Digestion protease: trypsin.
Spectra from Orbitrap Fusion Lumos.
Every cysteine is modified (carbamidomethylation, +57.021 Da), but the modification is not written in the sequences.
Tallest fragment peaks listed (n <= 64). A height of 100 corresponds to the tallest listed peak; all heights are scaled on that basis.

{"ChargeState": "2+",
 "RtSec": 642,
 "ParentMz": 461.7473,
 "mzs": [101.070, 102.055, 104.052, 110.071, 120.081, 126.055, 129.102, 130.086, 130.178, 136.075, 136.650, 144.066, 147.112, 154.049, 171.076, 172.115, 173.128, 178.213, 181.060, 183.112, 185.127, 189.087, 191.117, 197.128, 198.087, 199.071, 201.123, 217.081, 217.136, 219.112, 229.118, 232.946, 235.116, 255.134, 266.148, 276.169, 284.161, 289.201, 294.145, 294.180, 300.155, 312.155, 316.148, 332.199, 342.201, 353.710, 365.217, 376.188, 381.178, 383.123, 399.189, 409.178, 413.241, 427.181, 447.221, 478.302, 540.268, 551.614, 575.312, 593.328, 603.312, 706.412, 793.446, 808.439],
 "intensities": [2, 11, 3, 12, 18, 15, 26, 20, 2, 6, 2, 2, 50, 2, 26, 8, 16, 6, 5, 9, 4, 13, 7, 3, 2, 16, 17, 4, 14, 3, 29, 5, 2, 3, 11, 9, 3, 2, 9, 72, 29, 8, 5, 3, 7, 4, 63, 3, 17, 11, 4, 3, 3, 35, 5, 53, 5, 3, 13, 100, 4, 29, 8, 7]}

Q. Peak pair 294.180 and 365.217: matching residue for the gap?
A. Gap of 71.037 observed, consistent with residue mass 71.037 for alanine (A).

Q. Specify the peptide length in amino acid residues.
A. Number of residues: 8.

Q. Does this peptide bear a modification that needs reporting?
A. No.

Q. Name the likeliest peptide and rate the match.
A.
#1 ESLDLAFK, 99%

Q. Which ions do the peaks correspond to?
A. [(102.055, "a1"), (120.081, "imm F"), (129.102, "y1-H2O"), (130.086, "y1-NH3"), (147.112, "y1"), (173.128, "SL-CO internal"), (183.112, "SL-H2O internal"), (185.127, "LA internal"), (189.087, "a2"), (191.117, "AF-CO internal"), (199.071, "b2-H2O"), (201.123, "SL internal"), (217.081, "b2"), (219.112, "AF internal"), (229.118, "LD internal"), (276.169, "y2-H2O"), (294.180, "y2"), (300.155, "DLA internal"), (312.155, "b3-H2O"), (316.148, "SLD internal"), (332.199, "LAF internal"), (342.201, "LDL internal"), (353.710, "y6++"), (365.217, "y3"), (413.241, "LDLA internal"), (427.181, "b4-H2O"), (447.221, "DLAF internal"), (478.302, "y4"), (540.268, "b5-H2O"), (575.312, "y5-H2O"), (593.328, "y5"), (706.412, "y6"), (793.446, "y7")]

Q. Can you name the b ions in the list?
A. b2.

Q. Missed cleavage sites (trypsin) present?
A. Zero missed sites.

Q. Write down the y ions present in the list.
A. y1, y2, y3, y4, y5, y6 and y7.

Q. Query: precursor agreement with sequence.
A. Using the theoretical m/z of 461.7477, one obtains an error of -0.8 ppm.